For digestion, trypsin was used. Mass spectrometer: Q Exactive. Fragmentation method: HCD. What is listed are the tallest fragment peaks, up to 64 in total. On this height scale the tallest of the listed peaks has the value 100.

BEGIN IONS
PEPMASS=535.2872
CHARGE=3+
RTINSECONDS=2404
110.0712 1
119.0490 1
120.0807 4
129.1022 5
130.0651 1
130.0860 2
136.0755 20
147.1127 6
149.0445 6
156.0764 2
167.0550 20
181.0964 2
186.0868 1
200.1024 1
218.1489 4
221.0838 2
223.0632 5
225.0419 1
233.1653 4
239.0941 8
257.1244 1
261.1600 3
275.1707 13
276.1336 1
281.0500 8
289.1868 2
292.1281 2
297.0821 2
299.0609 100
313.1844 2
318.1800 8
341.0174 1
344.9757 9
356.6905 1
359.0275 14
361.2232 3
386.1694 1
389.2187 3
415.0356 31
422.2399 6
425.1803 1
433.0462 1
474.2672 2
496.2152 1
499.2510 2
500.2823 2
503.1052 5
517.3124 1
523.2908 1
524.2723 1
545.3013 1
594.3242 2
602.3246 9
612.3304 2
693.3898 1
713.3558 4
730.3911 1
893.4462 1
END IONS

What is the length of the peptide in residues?
The peptide is 16 residues long.

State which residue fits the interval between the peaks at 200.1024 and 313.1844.
Observed difference: 113.0820. Matching residue: leucine or isoleucine (L/I). Residue mass: 113.0841.

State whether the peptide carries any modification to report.
None to report.

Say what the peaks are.
y1 +K 147.1127
y2 +A 218.1489
y3 +A 289.1868
y5 +GQ 474.2672
y6 +A 545.3013
y7 +G 602.3246
y8 +Q 730.3911
y9 +Y 893.4462
b2 +QA 200.1024
b3 +I 313.1844
b6 +IDA 612.3304
y1-H2O 129.1022
y1-NH3 130.0860
y8-NH3 713.3558
b5-H2O 523.2908
b5-NH3 524.2723
b6-H2O 594.3242
b7-H2O 693.3898
imm. Y 136.0755

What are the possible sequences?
{"QAIIDAVYQGAGQAAK": "high"}

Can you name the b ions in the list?
b2, b3 and b6.

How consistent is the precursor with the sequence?
Compared with the calculated m/z (535.2861), the error amounts to +2.0 ppm.